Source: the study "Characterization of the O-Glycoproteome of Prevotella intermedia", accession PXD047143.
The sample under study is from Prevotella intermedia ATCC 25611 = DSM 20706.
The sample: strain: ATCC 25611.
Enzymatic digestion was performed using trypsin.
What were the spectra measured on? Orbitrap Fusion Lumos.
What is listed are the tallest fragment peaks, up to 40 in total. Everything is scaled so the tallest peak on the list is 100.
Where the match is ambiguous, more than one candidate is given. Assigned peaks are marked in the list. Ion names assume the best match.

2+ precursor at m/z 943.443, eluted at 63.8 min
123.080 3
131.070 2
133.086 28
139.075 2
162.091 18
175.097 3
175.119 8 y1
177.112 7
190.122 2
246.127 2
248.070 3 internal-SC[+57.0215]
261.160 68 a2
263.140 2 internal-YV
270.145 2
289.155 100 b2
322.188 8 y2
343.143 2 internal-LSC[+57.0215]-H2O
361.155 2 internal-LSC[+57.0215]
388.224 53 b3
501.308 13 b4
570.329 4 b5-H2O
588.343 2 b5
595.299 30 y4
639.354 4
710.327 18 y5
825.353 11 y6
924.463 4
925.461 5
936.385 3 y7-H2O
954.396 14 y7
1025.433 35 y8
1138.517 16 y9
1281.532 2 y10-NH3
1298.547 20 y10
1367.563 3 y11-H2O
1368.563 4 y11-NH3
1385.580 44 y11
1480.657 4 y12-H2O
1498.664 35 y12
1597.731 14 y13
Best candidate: [+26.0157]-VYVLSC[+57.0215]IAEDDSWFR (fairly confident, 85%)
Modifications: an acetaldehyde adduct on the N-terminus and carbamidomethylation on C6
Calculated mass: 1884.8716 Da
Intensity explained: 86%
Neutral mass: 1884.871 Da